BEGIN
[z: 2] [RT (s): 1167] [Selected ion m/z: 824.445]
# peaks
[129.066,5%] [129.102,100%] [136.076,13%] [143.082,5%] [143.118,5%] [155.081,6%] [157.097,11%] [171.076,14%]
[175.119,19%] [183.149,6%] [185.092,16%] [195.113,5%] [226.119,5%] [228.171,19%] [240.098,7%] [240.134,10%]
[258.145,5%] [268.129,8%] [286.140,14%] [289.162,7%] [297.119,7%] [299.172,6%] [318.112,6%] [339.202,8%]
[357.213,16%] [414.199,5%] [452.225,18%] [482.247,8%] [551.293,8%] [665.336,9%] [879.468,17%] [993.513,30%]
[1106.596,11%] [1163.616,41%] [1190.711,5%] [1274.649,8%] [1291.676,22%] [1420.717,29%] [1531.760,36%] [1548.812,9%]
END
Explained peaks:
* 136.076 = imm Y
* 175.119 = y_1
* 228.171 = b_2
* 240.134 = int(KE-H2O)
* 258.145 = int(KE)
* 289.162 = y_2
* 299.172 = int(QGL)
* 339.202 = b_3-H2O
* 357.213 = b_3
* 452.225 = y_3
* 551.293 = y_4
* 665.336 = y_5
* 879.468 = y_7
* 993.513 = y_8
* 1106.596 = y_9
* 1163.616 = y_10
* 1274.649 = y_11-NH3
* 1291.676 = y_11
* 1420.717 = y_12
* 1548.812 = y_13
Putative peptide: VKEQGLNITNVYNR (secure)
Bond coverage: 12 of 13
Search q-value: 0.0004
Organism: Plasmodium falciparum
Observed mass: 1646.875 Da
Order not shown by the fragments: I8-T9

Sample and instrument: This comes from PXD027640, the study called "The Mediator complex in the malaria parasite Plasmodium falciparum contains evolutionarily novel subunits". Sample origin: Plasmodium falciparum 3D7. Sample conditions: strain: 3D7; genotype: PfMed31 HA-tagged; treatment: bait: PfMed31-HA. The digesting enzyme was trypsin. Data were collected on Q Exactive.